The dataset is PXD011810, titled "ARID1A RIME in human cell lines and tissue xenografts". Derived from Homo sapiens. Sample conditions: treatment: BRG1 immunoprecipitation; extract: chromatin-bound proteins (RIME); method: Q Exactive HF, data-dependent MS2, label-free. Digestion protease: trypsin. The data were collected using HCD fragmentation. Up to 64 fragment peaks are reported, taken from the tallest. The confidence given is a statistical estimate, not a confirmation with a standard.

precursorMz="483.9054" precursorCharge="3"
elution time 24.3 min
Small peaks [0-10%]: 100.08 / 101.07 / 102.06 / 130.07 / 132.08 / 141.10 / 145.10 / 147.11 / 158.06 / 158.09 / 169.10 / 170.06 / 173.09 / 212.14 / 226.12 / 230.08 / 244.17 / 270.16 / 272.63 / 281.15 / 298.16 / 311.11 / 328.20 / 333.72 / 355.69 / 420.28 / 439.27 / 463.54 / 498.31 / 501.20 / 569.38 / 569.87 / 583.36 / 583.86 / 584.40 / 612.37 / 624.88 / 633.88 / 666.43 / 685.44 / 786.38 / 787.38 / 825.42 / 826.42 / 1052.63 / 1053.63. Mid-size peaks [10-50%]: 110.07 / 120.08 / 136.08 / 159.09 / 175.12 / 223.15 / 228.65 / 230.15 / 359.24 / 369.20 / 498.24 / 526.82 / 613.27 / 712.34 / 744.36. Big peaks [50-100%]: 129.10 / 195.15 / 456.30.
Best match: WKYM(ox)IVDEGHR (0.99)
Modifications: oxidation on M4 | Molecular formula: C65H96N18O18S | Theoretical neutral mass: 1448.6871 Da | Share of listed intensity explained: 22% | Backbone bonds with an ion: 7 of 10
Explained peaks:
imm. E	102.06
imm. H	110.07
imm. Y	136.08
b2^2	158.09
imm. W	159.09
y1	175.12
b2-NH3	298.16
y3	369.20
y4	498.24
y5	613.27
y6	712.34
y7	825.42